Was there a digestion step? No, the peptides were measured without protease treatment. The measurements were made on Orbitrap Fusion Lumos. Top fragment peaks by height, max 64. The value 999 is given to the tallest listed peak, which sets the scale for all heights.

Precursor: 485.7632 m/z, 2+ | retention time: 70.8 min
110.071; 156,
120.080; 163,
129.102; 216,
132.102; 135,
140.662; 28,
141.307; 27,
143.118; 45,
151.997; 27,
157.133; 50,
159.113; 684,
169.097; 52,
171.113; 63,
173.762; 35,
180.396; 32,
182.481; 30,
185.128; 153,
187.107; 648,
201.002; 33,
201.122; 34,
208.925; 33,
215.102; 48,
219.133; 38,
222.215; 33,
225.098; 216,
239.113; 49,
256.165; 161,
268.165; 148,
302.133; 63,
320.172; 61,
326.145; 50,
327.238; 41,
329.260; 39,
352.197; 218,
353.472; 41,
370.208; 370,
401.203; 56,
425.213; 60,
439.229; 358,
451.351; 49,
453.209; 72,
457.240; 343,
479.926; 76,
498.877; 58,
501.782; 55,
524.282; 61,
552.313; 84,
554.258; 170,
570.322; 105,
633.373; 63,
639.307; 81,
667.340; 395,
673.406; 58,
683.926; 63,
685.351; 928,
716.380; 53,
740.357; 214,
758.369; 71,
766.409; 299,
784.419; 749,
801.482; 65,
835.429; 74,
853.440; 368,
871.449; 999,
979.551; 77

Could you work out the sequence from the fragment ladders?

Given a precursor m/z of 485.7632 and a charge of 2+, the neutral mass equals 969.512 Da.

y-ion ladder, read starting at the C-terminus, from H2O plus a proton (19.018):
y1 132.102: +113.084 = L/I
y3 370.208: +238.106 = a gap that may be H + T (this step gives no order)
y4 457.240: +87.032 = S
y5 570.322: +113.082 = L/I
y6 685.351: +115.029 = D
y7 784.419: +99.068 = V
y8 871.449: +87.030 = S
Taking the last y ion from MH+ leaves 99.07 = V

b ladder from the N-terminus, baseline proton = 1.007:
b2 187.107: +186.100 = a gap that may be S + V (this step gives no order)
b4 401.203: +214.096 = a gap that may be D + V (this step gives no order)

Result: VSVDLS[238.106 Da]L, incomplete where a mass is shown. L = Leu or Ile.

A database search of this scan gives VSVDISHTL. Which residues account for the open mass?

- HT: calculated 238.107, observed 238.106
Calculated mass 969.513 Da; observed 969.512 Da.

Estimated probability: 99%
Assignments: 132.10 (y1+); 370.21 (y3+); 457.24 (y4+); 570.32 (y5+); 685.35 (y6+); 784.42 (y7+); 871.45 (y8+); 187.11 (b2+); 401.20 (b4+); 352.20 (y3-H2O+); 439.23 (y4-H2O+); 552.31 (y5-H2O+); 667.34 (y6-H2O+); 766.41 (y7-H2O+); 853.44 (y8-H2O+); 169.10 (b2-H2O+); 268.17 (b3-H2O+); 159.11 (a2+); 201.12 (internal IS); 215.10 (internal VD); 225.10 (internal SH); 239.11 (internal HT); 302.13 (internal SVD); 326.15 (internal SHT); 453.21 (internal DISH); 110.07 (imm. H)